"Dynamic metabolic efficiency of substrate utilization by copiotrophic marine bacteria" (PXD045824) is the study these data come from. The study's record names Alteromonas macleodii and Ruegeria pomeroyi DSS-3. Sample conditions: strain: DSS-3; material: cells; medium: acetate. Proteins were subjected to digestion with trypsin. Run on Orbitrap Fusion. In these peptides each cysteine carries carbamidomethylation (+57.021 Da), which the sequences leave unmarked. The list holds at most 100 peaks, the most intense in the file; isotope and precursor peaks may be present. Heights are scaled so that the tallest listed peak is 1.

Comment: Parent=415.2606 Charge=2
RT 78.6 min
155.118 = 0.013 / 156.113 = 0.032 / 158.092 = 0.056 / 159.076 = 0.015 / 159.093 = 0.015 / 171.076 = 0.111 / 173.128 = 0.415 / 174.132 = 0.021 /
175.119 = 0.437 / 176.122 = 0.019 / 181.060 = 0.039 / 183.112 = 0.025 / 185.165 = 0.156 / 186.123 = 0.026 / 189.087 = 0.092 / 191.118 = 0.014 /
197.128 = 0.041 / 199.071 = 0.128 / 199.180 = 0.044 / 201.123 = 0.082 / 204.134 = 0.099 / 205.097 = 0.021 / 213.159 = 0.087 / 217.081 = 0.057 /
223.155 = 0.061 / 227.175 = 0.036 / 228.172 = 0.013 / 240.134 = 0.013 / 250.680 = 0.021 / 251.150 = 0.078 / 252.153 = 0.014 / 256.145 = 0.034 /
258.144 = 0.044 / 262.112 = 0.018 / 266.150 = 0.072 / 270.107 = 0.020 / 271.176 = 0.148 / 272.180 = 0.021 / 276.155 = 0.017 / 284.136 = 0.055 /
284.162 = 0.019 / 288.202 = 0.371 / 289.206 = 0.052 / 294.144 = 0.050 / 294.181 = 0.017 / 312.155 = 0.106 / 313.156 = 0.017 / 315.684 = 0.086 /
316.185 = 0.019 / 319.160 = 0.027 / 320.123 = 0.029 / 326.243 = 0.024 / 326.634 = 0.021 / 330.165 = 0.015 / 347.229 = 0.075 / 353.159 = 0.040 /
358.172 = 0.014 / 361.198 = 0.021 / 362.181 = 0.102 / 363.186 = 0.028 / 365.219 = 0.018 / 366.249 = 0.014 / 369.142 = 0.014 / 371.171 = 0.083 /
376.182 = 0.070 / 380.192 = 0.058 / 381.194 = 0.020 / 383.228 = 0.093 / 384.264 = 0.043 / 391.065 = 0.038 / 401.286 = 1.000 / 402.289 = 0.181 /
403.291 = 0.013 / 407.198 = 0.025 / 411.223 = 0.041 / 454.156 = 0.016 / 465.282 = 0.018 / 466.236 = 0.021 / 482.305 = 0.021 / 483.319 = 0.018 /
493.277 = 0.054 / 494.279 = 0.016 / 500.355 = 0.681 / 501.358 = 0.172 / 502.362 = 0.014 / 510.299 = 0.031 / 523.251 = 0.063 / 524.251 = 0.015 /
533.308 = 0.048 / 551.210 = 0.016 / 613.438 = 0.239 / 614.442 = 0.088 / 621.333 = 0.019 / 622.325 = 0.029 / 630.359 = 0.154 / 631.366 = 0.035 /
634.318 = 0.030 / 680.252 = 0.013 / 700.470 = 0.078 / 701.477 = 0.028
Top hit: ESLVILR - confident
Mass error: -0.3 ppm
Bonds covered: 6 of 6
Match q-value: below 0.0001
Taxon: Ruegeria pomeroyi
Precursor neutral mass: 828.507 Da
Order not shown by the fragments: none
Ions assigned:
mz,ion
401.29,y3
500.36,y4
175.12,y1
173.13,internal SL-CO
288.20,y2
613.44,y5
402.29,y3 isotope
501.36,y4 isotope
185.17,internal LV-CO
271.18,y2-NH3
199.07,b2-H2O
312.16,b3-H2O
189.09,a2
614.44,y5 isotope
213.16,internal LV
201.12,internal SL
700.47,y6
217.08,b2
158.09,y1-NH3
289.21,y2 isotope
199.18,internal IL-CO
384.26,y3-NH3
411.22,b4-H2O
227.18,internal IL
701.48,y6 isotope
183.11,internal SL-H2O
326.24,internal LVI
174.13,internal SL-CO isotope
272.18,y2-NH3 isotope
250.68,y4++
176.12,y1 isotope
313.16,b3-H2O isotope
330.17,b3
502.36,y4 2nd isotope
403.29,y3 2nd isotope
Probably co-isolated: HIEIQVFGDGK (3+, m/z 414.89): y2 204.13, b2 251.15, y3 319.16, y4 376.18, b3 380.19, b4 493.28, y5 523.25, b5 621.33